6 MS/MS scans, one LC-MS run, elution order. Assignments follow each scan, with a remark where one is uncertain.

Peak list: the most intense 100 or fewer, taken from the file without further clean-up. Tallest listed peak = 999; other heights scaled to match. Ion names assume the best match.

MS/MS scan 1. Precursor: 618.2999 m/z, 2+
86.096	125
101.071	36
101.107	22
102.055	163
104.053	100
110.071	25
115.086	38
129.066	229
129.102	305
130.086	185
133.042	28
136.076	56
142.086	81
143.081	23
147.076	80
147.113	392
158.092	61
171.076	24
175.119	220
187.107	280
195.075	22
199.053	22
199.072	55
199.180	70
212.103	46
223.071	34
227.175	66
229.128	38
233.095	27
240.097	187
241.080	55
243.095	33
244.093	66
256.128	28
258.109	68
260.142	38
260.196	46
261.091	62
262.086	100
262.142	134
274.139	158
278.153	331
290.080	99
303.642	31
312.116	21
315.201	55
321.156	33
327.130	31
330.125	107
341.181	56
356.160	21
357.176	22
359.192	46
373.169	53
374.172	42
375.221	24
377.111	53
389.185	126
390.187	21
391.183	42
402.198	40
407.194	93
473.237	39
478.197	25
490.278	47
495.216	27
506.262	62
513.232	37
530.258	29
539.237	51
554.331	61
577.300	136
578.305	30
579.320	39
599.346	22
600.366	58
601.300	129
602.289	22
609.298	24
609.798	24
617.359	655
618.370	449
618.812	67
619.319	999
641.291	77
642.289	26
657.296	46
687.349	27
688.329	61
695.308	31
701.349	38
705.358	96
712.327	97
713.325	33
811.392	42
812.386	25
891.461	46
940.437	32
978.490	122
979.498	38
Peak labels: 147.113 is y1 +K, 278.153 is y2 +M, 407.194 is y3 +E, 506.262 is y4 +V, 577.300 is y5 +A, 705.358 is y6 +Q, 891.461 is y7 +K(+58.01), 978.490 is y8 +S, 258.109 is b2 +EQ, 129.102 is y1-H2O, 130.086 is y1-NH3, 260.142 is y2-H2O, 389.185 is y3-H2O, 687.349 is y6-H2O, 688.329 is y6-NH3, 240.097 is b2-H2O, 241.080 is b2-NH3, 327.130 is b3-H2O, 513.232 is b4-H2O, 641.291 is b5-H2O, 712.327 is b6-H2O, 811.392 is b7-H2O, 940.437 is b8-H2O, 102.055 is a1, 609.298 is prec-H2O++, 402.198 is int QSK(+58.01), 473.237 is int SK(+58.01)QA, 530.258 is int QSK(+58.01)Q, 101.071 is Imm-Q, 101.107 is Imm-K, 104.053 is Imm-M, 390.187 is y3-H2O isotope, 578.305 is y5 isotope, 609.798 is prec-H2O++ isotope, 642.289 is b5-H2O isotope, 713.325 is b6-H2O isotope, 979.498 is y8 isotope
Call: EQSK(+58.01)QAVEMK
Confidence: leaning
Other possibilities: n/a

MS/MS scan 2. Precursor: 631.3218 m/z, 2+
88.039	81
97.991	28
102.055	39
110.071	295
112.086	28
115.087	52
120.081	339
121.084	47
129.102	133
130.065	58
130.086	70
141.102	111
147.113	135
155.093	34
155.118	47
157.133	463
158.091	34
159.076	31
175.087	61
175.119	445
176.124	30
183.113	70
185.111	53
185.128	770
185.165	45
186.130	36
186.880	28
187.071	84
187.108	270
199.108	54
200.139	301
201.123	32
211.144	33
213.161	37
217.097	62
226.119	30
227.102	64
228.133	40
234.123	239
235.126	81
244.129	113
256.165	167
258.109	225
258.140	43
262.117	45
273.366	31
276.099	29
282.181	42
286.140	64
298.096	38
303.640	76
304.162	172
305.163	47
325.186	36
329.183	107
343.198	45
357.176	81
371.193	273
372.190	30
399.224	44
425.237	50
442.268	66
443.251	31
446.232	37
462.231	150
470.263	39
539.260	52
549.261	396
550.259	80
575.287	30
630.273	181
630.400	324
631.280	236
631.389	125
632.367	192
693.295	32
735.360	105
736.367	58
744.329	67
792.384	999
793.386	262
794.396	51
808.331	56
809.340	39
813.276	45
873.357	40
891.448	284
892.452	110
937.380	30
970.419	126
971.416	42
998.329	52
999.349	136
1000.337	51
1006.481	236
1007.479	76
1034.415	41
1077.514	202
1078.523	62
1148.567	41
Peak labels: 175.119 is y1 +R, 304.162 is y2 +E, 462.231 is y4 +GT, 549.261 is y5 +S, 735.360 is y6 +K(+58.01), 792.384 is y7 +G, 891.448 is y8 +V, 446.232 is y8++, 1006.481 is y9 +D, 1077.514 is y10 +A, 539.260 is y10++, 1148.567 is y11 +A, 185.128 is b2 +LA, 256.165 is b3 +A, 371.193 is b4 +D, 470.263 is b5 +V, 158.091 is y1-NH3, 157.133 is a2, 343.198 is a4, 442.268 is a5, 159.076 is int GT, 187.071 is int AD, 244.129 is int GK(+58.01), 258.109 is int AAD, 286.140 is int ADV, 357.176 is int AADV, 88.039 is Imm-D, 102.055 is Imm-E, 112.086 is Imm-R-NH3, 176.124 is y1 isotope, 186.130 is b2 isotope, 305.163 is y2 isotope, 736.367 is y6 isotope, 793.386 is y7 isotope, 794.396 is y7 2nd isotope, 892.452 is y8 isotope, 1007.479 is y9 isotope, 1078.523 is y10 isotope
Call: LAADVGK(+58.01)SGTER
Confidence: leaning
Other possibilities: n/a

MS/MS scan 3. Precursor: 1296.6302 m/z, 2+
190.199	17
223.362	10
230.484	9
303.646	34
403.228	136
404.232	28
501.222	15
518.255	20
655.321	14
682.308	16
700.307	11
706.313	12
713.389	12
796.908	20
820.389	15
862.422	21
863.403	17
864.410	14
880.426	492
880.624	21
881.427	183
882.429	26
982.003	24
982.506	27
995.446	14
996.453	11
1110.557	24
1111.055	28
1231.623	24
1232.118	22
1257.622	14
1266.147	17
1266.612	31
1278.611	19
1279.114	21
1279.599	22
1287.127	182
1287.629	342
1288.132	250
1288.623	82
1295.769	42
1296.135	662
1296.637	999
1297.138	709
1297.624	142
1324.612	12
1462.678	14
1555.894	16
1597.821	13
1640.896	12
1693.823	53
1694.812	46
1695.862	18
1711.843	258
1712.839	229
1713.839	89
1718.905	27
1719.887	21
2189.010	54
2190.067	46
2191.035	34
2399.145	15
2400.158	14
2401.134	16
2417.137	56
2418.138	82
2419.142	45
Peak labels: 403.228 is y3 +LDR, 518.255 is y4 +D, 655.321 is y5 +H, 880.426 is y7 +PQ, 995.446 is y8 +D, 796.908 is y13++, 982.003 is y17++, 1110.557 is y19++ +QE, 1231.623 is y21++ +IE, 700.307 is b6, 1711.843 is b15, 2189.010 is b19, 2417.137 is b21 +LD, 501.222 is y4-NH3, 862.422 is y7-H2O, 863.403 is y7-NH3, 1462.678 is y12-NH3, 682.308 is b6-H2O, 1693.823 is b15-H2O, 2399.145 is b21-H2O, 1287.127 is prec-H2O++, 1287.629 is prec-NH3++, 1296.135 is prec++, 706.313 is int PQHDLD, 404.232 is y3 isotope, 864.410 is y7-NH3 isotope, 881.427 is y7 isotope, 882.429 is y7 2nd isotope, 982.506 is y17++ isotope, 996.453 is y8 isotope, 1111.055 is y19++ isotope, 1232.118 is y21++ isotope, 1288.132 is prec-NH3++ isotope, 1288.623 is prec-NH3++ 2nd isotope, 1296.637 is prec++ isotope, 1297.138 is prec++ 2nd isotope, 1712.839 is b15 isotope, 1713.839 is b15 2nd isotope, 2400.158 is b21-H2O isotope, 2418.138 is b21 isotope, 2419.142 is b21 2nd isotope
Call: EIEQEAAVELSQLRDPQHDLDR at M+1
Confidence: fairly confident
Other possibilities: n/a
Formula: C108H175N33O41
Calculated mass: 2590.2623 Da
Species: Homo sapiens
Order not shown by the fragments: I2-E3, Q4-E5, A7-E9, L10-R14, P16-Q17, L20-D21

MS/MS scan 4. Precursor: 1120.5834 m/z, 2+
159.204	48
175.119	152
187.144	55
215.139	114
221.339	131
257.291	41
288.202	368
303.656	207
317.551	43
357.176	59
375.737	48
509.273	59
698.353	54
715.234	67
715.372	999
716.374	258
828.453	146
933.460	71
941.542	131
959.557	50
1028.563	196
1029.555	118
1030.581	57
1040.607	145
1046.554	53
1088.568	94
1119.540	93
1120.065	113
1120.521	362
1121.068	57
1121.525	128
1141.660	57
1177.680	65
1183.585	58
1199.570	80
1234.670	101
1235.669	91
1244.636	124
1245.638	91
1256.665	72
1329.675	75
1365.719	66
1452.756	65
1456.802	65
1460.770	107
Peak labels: 175.119 is y1 +R, 288.202 is y2 +L, 715.372 is y6, 828.453 is y7 +I, 941.542 is y8 +L, 1040.607 is y9 +V, 1177.680 is y10 +H, 1234.670 is y11 +G, 1365.719 is y12 +M, 1452.756 is y13 +S, 357.176 is b4, 1199.570 is b12, 698.353 is y6-NH3, 1046.554 is y20-H2O++, 509.273 is b6-H2O, 215.139 is a2, 716.374 is y6 isotope, 1235.669 is y11 isotope
Call: ELGGLGM(+15.99)LSMGHVLIPQSDLR at M+1
Confidence: leaning
Other possibilities: EIGGLGM(+15.99)LSMGHVLIPQSDLR at M+1, doubtful
Leucine and isoleucine cannot be told apart here.

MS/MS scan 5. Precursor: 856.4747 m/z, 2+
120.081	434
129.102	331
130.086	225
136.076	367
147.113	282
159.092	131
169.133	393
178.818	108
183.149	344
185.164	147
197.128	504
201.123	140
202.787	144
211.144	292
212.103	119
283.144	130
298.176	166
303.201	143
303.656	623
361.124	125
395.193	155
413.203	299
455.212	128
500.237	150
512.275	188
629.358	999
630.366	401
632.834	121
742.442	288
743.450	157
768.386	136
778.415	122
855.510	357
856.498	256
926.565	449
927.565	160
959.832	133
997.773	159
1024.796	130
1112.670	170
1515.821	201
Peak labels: 147.113 is y1 +K, 303.201 is y3 +GV, 629.358 is y7, 742.442 is y8 +L, 926.565 is y10 +AL, 197.128 is b2 +VP, 512.275 is b5 +LSD, 129.102 is y1-H2O, 130.086 is y1-NH3, 169.133 is a2, 183.149 is int PL-CO, 201.123 is int LS, 211.144 is int PL, 298.176 is int PLS, 413.203 is int PLSD, 500.237 is int PLSDS, 159.092 is Imm-W, 630.366 is y7 isotope, 743.450 is y8 isotope, 927.565 is y10 isotope
Call: VPLSDSWALLPASAGVK at M+1
Confidence: fairly confident
Other possibilities: n/a
Formula: C79H127N19O23
Calculated mass: 1709.9352 Da
Species: Homo sapiens
Order not shown by the fragments: V1-P2, L3-D5, S6-W7, A8-L9, P11-A14, G15-V16

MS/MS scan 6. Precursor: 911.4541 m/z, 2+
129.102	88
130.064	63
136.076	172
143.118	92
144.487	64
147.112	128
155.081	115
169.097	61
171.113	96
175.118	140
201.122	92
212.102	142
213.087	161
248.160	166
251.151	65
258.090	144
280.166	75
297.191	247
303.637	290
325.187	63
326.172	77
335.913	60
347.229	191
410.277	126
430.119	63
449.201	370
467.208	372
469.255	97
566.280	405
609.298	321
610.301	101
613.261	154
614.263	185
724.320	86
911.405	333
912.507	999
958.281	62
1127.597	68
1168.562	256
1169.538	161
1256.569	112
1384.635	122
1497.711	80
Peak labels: 175.118 is y1 +R, 609.298 is y5, 724.320 is y6 +N(+0.98), 1168.562 is y10, 1384.635 is y12 +ES, 1497.711 is y13 +L, 155.081 is b2 +GP, 212.102 is b3 +G, 325.187 is b4 +L, 297.191 is a4, 610.301 is y5 isotope
Call: GPGLLESPSIFN(+0.98)FTADR
Confidence: confident
Other possibilities: n/a
Formula: C82H124N20O27
Calculated mass: 1820.8945 Da
Species: Homo sapiens
Order not shown by the fragments: G1-P2, E6-S7, P8-F11, F13-D16

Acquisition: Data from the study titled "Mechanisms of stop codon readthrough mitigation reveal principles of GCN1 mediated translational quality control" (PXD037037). Organisms in this study: Caenorhabditis elegans and Homo sapiens. The sample was digested using trypsin. For these measurements the instrument was Q Exactive HF and fragmentation was done by HCD.